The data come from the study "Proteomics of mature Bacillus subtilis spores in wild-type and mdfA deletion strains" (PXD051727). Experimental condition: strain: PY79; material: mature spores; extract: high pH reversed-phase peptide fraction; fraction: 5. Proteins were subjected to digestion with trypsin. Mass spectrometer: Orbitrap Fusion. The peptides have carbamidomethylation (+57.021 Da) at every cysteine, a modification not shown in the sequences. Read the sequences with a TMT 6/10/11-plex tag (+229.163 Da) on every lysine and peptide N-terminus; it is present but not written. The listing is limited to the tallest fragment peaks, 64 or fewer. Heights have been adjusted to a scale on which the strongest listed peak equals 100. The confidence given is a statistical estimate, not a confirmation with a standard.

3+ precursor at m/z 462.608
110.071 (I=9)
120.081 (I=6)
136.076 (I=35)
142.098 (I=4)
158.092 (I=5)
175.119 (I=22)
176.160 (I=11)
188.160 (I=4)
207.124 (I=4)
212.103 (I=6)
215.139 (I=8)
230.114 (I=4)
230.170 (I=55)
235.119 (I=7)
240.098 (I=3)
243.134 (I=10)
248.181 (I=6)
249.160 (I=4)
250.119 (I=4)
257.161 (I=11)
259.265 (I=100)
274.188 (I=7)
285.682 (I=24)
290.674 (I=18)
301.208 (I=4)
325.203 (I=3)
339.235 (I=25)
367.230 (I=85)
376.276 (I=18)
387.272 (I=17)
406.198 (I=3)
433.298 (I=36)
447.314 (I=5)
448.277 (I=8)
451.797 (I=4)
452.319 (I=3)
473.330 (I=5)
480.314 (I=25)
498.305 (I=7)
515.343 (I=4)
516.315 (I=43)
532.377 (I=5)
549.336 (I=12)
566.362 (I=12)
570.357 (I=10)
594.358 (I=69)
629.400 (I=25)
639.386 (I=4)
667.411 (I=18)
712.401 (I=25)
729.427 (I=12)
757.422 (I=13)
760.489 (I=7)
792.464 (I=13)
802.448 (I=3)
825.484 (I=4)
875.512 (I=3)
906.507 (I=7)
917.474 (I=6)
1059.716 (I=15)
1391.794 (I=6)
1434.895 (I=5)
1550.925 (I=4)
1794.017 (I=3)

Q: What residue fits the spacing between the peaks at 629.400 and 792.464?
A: Between the peaks lies a gap of 163.064, matching tyrosine (Y), for which the residue mass is 163.063.

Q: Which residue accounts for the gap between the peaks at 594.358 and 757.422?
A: Spacing 163.064 -> tyrosine (Y), residue mass 163.063.

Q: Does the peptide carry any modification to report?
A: No, none.

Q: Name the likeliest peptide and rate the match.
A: HINYLEIVR
ID confidence: secure

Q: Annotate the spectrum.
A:
175.119 → y1
274.188 → y2
387.272 → y3
516.315 → y4
629.400 → y5
792.464 → y6
906.507 → y7
367.230 → b1
480.314 → b2
594.358 → b3
757.422 → b4
158.092 → y1-NH3
257.161 → y2-NH3
498.305 → y4-H2O
339.235 → a1
452.319 → a2
566.362 → a3
729.427 → a4
215.139 → int. LE-CO
243.134 → int. LE
406.198 → int. YLE
110.071 → imm H
136.076 → imm Y
230.170 → tag ion

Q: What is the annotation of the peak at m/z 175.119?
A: m/z 175.119 represents y1, namely the last residue (R), charge 1+.

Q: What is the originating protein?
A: UPF0053 protein YrkA (yrkA, P54428), residues 423 to 431.

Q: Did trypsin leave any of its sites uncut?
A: None.

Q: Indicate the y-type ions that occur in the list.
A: y1, y2, y3, y4, y5, y6 and y7.